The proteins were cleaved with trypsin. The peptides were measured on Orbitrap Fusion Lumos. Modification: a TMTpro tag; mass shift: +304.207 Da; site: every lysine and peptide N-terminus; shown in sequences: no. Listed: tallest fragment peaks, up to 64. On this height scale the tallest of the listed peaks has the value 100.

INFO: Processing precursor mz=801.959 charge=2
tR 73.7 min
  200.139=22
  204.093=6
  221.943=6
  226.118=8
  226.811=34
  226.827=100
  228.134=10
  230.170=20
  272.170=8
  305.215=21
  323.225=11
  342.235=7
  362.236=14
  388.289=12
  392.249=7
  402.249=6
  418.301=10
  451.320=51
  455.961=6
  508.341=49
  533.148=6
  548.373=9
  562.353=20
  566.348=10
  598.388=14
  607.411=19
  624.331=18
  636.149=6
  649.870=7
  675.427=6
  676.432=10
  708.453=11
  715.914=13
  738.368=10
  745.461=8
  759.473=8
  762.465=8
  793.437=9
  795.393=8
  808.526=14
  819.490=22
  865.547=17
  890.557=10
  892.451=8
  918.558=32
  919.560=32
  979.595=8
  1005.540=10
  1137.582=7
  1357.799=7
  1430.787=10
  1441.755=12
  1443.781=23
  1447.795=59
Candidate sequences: {"GFDNGPLFK": 0.99}
Bond coverage: 7 of 8
Observed mass: 1601.903 Da
Residues the ladder does not order: F2-D3
What each peak is:
ion	m/z
y(1) +K	451.320
y(2) +F	598.388
y(4) +PL	808.526
y(5) +G	865.547
y(6) +N	979.595
b(1) +G	362.236
b(3) +FD	624.331
b(4) +N	738.368
b(5) +G	795.393
b(6) +P	892.451
b(7) +L	1005.540
cleaved tag	305.215